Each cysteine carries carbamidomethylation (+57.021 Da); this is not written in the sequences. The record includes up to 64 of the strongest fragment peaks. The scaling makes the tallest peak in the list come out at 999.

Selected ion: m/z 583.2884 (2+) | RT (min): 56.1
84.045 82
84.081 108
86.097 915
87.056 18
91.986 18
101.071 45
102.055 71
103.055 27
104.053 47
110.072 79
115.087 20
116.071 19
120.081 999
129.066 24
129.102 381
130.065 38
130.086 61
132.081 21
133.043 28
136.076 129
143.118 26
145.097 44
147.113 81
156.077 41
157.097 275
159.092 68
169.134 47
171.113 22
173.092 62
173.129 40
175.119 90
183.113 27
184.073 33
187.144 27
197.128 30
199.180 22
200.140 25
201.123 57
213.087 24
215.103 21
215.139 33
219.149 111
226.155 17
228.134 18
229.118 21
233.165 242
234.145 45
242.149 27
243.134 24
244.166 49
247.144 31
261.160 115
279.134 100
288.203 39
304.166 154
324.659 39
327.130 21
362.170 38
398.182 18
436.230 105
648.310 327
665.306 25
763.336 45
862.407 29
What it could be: {"[Carbamyl]-LFVDPDNFR": "probable, 90%"}
Elemental formula: C53H76N14O16 | Backbone bonds with an ion: 6 of 8 | Order not shown by the fragments: P5-D6, N7-F8
Ion assignments: 86.097 is imm L/I; 87.056 is imm N; 120.081 is imm F; 129.102 is a1; 157.097 is b1; 175.119 is y1; 213.087 is int DP; 215.103 is int VD; 219.149 is int FV-CO; 247.144 is int FV; 304.166 is b2; 324.659 is y5++; 327.130 is int PDN; 362.170 is int FVD; 436.230 is y3; 648.310 is y5; 763.336 is y6; 862.407 is y7

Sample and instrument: Sample conditions: organism: Vibrio anguillarum. The digest was prepared with trypsin. Recorded with HCD fragmentation (instrument: Q Exactive).